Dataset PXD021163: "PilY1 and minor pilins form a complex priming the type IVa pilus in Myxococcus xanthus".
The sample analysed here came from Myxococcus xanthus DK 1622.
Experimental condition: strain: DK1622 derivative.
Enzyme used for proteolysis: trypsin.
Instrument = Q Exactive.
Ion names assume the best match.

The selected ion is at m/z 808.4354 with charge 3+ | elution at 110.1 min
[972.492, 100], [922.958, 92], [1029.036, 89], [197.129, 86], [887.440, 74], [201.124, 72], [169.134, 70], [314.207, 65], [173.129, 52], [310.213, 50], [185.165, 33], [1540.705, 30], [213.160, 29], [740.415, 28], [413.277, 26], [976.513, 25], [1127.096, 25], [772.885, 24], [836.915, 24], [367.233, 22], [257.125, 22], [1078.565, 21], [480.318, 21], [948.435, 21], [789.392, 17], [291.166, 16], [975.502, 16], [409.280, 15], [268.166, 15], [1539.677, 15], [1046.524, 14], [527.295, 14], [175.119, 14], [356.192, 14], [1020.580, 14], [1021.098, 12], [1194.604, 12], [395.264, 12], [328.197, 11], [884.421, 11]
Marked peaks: y1 (175.119) | y6 (740.415) | y13 2+ (772.885) | y14 2+ (836.915) | y15 2+ (887.440) | y16 2+ (922.958) | y17 2+ (972.492) | y18 2+ (1029.036) | y19 2+ (1078.565) | y20 2+ (1127.096) | b3 (268.166) | b4 (367.233) | b5 (480.318) | y3-NH3 (356.192) | int PV-CO (169.134) | int VI-CO (185.165) | int PV (197.129) | int VI (213.160) | int LPV (310.213) | int PVIV (409.280)
Match: GLPVIVATQMLNSMIDNPRPTR (confidence 90%)
Chemical formula: C104H179N31O31S2
Calculated monoisotopic mass: 2422.2825 Da
Precursor mass error: +0.8 ppm
Cleavages seen: 10 of 21
Organism: Myxococcus xanthus
Measured neutral mass: 2422.284 Da
Apparently also in the isolation window: SIIVLGAGAVGC(cam)EFASVFNHVGSK [z=3] - b2 (201.124) | y3 (291.166) | b3 (314.207) | b4 (413.277) | y5 (527.295)